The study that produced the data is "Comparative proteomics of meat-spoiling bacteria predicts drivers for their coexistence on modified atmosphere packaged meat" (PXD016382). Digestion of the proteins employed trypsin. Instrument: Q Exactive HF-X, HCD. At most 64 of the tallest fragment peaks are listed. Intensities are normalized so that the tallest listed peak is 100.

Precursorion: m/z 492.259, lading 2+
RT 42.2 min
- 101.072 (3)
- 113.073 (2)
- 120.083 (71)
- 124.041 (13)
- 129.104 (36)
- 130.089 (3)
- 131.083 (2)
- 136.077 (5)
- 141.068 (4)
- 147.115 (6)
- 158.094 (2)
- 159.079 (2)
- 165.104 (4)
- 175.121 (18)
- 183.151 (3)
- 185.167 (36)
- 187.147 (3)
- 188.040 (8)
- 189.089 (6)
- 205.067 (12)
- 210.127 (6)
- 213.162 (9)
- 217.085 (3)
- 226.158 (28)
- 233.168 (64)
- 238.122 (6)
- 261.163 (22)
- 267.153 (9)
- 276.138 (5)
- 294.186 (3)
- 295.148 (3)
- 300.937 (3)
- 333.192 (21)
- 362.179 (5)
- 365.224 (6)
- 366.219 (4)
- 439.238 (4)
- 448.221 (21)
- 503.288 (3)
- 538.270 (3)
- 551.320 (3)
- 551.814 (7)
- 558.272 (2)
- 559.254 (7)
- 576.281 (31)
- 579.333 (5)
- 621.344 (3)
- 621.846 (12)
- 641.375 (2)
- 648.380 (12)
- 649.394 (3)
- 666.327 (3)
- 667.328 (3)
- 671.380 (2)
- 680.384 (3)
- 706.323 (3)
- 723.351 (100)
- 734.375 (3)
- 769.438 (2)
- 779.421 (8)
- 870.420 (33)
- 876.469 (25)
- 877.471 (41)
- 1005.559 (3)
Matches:
1. IFFQDSAR - near certain
Mods: none | Chemical formula: C45H66N12O13 | Calculated mass: 982.4872 Da | Explained intensity: 55% | Bonds covered: 6 of 7 | Protein match: LTA synthase family protein (C122C_0978, A0A9Q3SXR4) | Location: 410-417 | Species: Leuconostoc gasicomitatum | Residues the ladder does not order: S6-A7
Peak assignments: 101.072 [imm Q]; 120.083 [imm F]; 131.083 [int. SA-CO]; 141.068 [int. SA-H2O]; 158.094 [y1-NH3]; 159.079 [int. SA]; 175.121 [y1]; 233.168 [a2]; 261.163 [b2]; 267.153 [int. FF-CO]; 276.138 [int. FQ]; 295.148 [int. FF]; 333.192 [y3]; 362.179 [y6^2]; 448.221 [y4]; 558.272 [y5-H2O]; 559.254 [y5-NH3]; 576.281 [y5]; 706.323 [y6-NH3]; 723.351 [y6]; 870.420 [y7]